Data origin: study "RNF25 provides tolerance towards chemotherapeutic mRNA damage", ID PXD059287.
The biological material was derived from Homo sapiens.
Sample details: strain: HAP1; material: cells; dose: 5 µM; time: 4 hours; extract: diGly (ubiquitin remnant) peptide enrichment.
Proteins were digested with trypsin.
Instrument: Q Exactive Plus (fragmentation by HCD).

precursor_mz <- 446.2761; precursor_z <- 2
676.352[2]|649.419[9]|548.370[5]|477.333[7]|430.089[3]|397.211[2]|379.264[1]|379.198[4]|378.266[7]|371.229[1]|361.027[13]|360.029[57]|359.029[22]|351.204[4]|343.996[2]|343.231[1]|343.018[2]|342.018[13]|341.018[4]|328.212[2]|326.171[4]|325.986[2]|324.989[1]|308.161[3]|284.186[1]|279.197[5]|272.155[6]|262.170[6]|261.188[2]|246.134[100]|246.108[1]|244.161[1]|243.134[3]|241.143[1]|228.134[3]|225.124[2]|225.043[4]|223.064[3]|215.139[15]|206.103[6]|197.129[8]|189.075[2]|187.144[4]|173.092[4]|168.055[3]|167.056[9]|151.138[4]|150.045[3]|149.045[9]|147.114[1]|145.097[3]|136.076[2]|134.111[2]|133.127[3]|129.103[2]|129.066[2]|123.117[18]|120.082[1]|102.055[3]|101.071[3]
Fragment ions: 101.071 immonium Q, 102.055 a1, 133.127 y1-H2O, 134.111 y1-NH3, 151.138 y1, 215.139 a2, 225.124 b2-H2O, 243.134 b2, 261.188 y2-H2O, 262.170 y2-NH3, 279.197 y2, 326.171 b3-H2O, 378.266 y3, 397.211 b4-H2O, 477.333 y4, 548.370 y5, 649.419 y6
Putative IDs: {"ELTAVVQK[Label:2H(4)]": "very high"}
Modifications: a SILAC label on K8
Chemical formula: C39H66[2H]4N10O13
Calculated monoisotopic mass: 890.5375 Da
Error: +0.2 ppm
Intensity explained: 20%
Cleavages seen: 6 of 7
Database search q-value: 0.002
From protein: Small ribosomal subunit protein uS3 (RPS3, P23396)
Protein positions: 68-75
Measured neutral mass: 890.538 Da
Residues the ladder does not order: E1-L2